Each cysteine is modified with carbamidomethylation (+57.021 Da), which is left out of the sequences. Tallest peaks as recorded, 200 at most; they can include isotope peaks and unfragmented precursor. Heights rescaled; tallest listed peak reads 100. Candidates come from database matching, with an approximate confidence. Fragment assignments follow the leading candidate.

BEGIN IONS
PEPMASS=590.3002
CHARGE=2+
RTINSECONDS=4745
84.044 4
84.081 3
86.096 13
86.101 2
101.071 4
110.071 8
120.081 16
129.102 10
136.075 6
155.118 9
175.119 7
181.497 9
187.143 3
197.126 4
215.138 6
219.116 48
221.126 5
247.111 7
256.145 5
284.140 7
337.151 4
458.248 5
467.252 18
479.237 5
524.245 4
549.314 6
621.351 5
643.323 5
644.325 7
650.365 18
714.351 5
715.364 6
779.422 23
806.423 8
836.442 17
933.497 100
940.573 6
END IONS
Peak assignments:
m/z 86.10: L/I immonium
m/z 120.08: F immonium
m/z 175.12: y1
m/z 219.12: a2
m/z 247.11: b2
m/z 256.15: internal PW-CO
m/z 284.14: internal PW
m/z 458.25: y8-H2O++
m/z 467.25: y8++
m/z 549.31: y5
m/z 650.37: y6
m/z 836.44: y7
m/z 933.50: y8
Interpretation: M[Oxidation]VPWTGGLFR
Posterior probability: 99%
Alternatives: none in contention
Theoretical neutral mass: 1178.5907 Da | Precursor mass error: -4.1 ppm | Intensity explained: 64% | Backbone bonds with an ion: 5 of 9 | Taxon: Toxoplasma gondii | Precursor neutral mass: 1178.586 Da

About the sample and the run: The sample under study is from Toxoplasma gondii ME49. Experimental condition: strain: ME49; extract: in-gel tryptic digest. Protease: trypsin. Acquisition was done on Orbitrap Eclipse.